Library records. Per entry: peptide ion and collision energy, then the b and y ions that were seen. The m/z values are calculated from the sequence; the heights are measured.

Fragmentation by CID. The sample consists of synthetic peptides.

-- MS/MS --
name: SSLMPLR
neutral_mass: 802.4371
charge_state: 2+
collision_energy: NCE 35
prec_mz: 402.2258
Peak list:
175.071 273 = b2
175.119 273 = y1
258.652 6 = y4++
288.155 246 = b3
288.203 246 = y2
315.194 316 = y5++
358.710 29 = y6++
385.256 999 = y3
419.196 263 = b4
516.249 597 = b5
516.296 597 = y4
629.333 553 = b6
629.380 553 = y5
716.412 7 = y6

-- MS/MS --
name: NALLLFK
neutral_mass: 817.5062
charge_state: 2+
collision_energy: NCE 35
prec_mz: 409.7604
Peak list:
147.113 40 = y1
186.087 256 = b2
294.181 94 = y2
299.171 214 = b3
317.220 9 = y5++
352.739 29 = y6++
407.265 1 = y3
412.255 1 = b4
520.349 403 = y4
525.340 31 = b5
633.433 999 = y5
672.408 26 = b6
704.471 66 = y6

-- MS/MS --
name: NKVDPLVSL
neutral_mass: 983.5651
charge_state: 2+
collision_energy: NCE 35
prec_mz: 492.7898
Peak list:
219.134 572 = y2
229.124 1 = b4++
243.145 38 = b2
318.202 55 = y3
334.192 9 = b6++
342.214 35 = b3
383.727 189 = b7++
427.243 364 = b8++
431.286 4 = y4
435.768 16 = y8++
457.241 256 = b4
528.339 269 = y5
554.293 5 = b5
643.366 43 = y6
667.377 151 = b6
742.435 72 = y7
766.446 999 = b7
853.478 99 = b8
870.529 2 = y8